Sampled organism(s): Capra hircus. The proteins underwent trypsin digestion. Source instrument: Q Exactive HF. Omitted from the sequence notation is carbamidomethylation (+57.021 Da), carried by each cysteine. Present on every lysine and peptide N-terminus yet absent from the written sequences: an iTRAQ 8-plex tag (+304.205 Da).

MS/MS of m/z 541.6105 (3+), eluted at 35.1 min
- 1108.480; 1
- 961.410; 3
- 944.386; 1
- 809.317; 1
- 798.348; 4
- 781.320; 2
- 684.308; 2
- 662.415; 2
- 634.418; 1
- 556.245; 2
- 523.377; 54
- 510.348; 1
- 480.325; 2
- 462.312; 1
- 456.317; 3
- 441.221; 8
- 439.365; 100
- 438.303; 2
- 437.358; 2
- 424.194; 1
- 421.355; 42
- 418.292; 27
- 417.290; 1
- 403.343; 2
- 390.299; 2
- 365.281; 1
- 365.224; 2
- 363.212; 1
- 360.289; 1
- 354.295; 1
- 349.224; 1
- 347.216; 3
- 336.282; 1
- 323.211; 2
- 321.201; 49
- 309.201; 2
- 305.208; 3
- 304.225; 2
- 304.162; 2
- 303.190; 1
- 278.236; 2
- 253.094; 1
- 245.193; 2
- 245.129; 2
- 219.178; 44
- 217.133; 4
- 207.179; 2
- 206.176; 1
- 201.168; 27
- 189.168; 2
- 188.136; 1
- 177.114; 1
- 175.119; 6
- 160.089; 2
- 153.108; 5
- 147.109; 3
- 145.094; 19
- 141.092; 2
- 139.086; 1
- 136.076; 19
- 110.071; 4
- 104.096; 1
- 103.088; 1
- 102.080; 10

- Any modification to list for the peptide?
  None.

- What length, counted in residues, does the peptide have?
  10 residues.

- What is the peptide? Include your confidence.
  LPFYNQDHER (confidence 0.99)

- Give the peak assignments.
  immonium H = 110.071; immonium Y = 136.076; y1 = 175.119; y2 = 304.162; a1 = 390.299; b1 = 418.292; y3-NH3 = 424.194; y3 = 441.221; y4 = 556.245; a3 = 634.418; b3 = 662.415; y5 = 684.308; y6-NH3 = 781.320; y6 = 798.348; y7-NH3 = 944.386; y7 = 961.410; y8 = 1108.480

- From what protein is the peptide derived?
  non-specific serine/threonine protein kinase (AKT2, A0A8C2QXN0), residues 374 to 383.

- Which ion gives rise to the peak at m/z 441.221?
  You are looking at y3 at m/z 441.221, which corresponds to the last 3 residues (HER), charge 1+.